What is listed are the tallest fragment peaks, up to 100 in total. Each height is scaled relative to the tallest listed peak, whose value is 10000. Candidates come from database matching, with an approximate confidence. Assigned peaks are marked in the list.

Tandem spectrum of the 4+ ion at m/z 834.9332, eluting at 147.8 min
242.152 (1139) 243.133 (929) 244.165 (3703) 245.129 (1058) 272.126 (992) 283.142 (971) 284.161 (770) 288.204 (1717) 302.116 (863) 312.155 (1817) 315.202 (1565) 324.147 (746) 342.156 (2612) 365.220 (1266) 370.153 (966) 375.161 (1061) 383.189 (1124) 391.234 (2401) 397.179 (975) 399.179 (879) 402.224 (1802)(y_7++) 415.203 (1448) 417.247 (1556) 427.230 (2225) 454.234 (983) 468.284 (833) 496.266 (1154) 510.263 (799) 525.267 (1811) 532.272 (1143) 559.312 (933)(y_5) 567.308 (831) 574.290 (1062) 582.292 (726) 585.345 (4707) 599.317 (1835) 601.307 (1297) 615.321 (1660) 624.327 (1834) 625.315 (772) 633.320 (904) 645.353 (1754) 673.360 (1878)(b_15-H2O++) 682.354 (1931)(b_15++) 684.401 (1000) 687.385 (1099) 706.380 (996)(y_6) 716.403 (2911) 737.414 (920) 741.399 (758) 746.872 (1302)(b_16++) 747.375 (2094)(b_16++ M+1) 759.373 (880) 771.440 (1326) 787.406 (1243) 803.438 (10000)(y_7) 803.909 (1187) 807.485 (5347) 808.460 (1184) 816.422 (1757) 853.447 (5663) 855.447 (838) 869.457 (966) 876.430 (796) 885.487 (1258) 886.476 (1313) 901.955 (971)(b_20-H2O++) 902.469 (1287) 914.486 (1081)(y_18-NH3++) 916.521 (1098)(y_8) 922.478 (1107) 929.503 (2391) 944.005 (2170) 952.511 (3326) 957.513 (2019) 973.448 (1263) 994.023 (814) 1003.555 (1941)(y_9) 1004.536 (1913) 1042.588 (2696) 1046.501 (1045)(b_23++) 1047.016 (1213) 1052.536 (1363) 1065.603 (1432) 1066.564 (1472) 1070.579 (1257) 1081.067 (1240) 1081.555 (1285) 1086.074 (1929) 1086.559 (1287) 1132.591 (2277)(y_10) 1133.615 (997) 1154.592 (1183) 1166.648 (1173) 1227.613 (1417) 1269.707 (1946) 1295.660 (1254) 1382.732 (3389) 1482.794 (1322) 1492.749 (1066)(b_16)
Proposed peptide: GAAASHDGKADVALVEIGGTVGDIESLPFLEAAR
Reliability: 0.90
Close rivals: none
Modifications: none
Theoretical neutral mass: 3335.6997 Da
Explained intensity: 19%
Bond coverage: 9 of 33
Protein match: CTP synthase (pyrG, Q1LPI8)
Residues: 129-162
Protein's organism: Cupriavidus metallidurans
Measured neutral mass: 3335.704 Da
Further peaks fit a co-eluting peptide: LSYDPIKDFKPIANVANVANVIAVNPNFPAK (4+, m/z 835.71): y_3 315.202, y_7 787.406, y_8 886.476, y_9 957.513

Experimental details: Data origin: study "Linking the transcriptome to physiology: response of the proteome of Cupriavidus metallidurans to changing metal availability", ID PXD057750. Organism of origin: Cupriavidus metallidurans CH34. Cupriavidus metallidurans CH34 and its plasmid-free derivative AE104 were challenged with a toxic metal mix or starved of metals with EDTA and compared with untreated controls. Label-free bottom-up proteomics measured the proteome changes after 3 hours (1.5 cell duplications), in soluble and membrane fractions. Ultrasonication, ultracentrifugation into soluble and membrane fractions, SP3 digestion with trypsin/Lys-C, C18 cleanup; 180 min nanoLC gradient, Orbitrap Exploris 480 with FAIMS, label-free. Sample conditions: medium: Tris-buffered mineral salt medium with sodium gluconate. Peptides were produced with trypsin as the protease. Peptides were fragmented with HCD and the spectra were recorded on Orbitrap Exploris 480.